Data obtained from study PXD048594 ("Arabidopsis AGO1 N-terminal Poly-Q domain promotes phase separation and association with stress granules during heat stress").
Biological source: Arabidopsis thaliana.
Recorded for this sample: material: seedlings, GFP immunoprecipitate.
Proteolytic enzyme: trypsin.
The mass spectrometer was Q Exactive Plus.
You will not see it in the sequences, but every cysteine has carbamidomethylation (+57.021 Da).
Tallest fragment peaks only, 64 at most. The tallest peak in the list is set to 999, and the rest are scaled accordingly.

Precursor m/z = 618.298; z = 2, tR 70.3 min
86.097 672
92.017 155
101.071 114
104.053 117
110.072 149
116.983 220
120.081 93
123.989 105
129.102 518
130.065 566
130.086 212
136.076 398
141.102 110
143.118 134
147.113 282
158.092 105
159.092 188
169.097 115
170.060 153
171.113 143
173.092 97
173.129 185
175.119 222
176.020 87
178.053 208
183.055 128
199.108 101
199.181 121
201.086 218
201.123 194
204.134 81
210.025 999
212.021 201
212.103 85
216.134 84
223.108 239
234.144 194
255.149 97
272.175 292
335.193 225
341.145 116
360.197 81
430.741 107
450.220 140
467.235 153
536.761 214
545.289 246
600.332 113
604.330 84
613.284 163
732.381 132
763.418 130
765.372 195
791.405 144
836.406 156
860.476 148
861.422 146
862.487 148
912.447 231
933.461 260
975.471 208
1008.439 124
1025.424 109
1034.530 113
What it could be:
1) YPNEQMLGQR, 99%
Molecular formula: C52H82N16O17S
Explained intensity: 20%
Cleavages seen: 7 of 9
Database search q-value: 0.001
Fragment ions: y1 (175.119) | y3 (360.197) | y5 (604.330) | y6 (732.381) | y7 (861.422) | y8 (975.471) | y9(2+) (536.761) | y1-NH3 (158.092) | imm L/I (86.097) | imm Q (101.071) | imm M (104.053) | imm Y (136.076)